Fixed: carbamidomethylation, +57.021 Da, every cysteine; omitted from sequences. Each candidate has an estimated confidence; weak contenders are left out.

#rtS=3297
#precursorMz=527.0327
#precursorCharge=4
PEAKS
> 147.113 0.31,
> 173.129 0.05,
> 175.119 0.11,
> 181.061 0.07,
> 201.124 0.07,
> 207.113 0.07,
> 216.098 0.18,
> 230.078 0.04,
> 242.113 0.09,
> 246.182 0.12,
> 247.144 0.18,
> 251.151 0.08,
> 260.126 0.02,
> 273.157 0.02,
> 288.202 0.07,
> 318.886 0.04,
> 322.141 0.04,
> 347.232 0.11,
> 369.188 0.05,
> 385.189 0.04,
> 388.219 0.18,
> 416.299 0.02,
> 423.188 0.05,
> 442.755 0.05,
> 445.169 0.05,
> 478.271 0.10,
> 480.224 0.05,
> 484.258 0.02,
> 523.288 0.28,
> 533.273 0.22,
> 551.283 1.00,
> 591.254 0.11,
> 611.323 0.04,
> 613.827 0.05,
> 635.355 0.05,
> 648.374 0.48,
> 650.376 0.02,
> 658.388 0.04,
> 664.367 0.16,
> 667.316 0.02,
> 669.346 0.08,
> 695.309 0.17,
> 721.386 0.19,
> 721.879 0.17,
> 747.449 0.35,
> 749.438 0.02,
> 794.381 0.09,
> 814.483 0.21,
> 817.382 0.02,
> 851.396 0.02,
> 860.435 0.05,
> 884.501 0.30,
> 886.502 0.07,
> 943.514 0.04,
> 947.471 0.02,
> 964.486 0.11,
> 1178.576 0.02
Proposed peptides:
- KTSAYISQNDLHVGIMTVK (very high)
Mods: none
Monoisotopic mass: 2104.0987 Da
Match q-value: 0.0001
Measured neutral mass: 2104.102 Da
Peak identities:
  147.11 y1
  173.13 internal IS-CO
  201.12 internal IS
  216.10 internal SQ
  230.08 internal ND
  242.11 internal TSA-H2O
  246.18 y2
  251.15 internal LH
  260.13 internal TSA
  322.14 internal SAY
  347.23 y3
  388.22 b4
  423.19 internal TSAY
  442.76 y8 2+
  445.17 internal SQND
  478.27 y4
  480.22 internal NDLH
  523.29 a5
  533.27 b5-H2O
  551.28 b5
  613.83 y11 2+
  648.37 y6
  664.37 b6
  669.35 y12-NH3 2+
  721.39 y13 2+
  747.45 y7
  884.50 y8

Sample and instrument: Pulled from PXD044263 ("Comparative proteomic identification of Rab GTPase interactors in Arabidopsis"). Taxonomy: Arabidopsis thaliana. Experimental condition: strain: Col-0; material: roots; treatment: naphthyl acetic acid; dose: 5 µM; time: 3 days after treatment (17 days growth); medium: 0.3x Murashige and Skoog, 1% sucrose, liquid; extract: anti-GFP co-immunoprecipitation of crosslinked microsomes. The enzyme used for digestion was trypsin. MS/MS acquired on Q Exactive.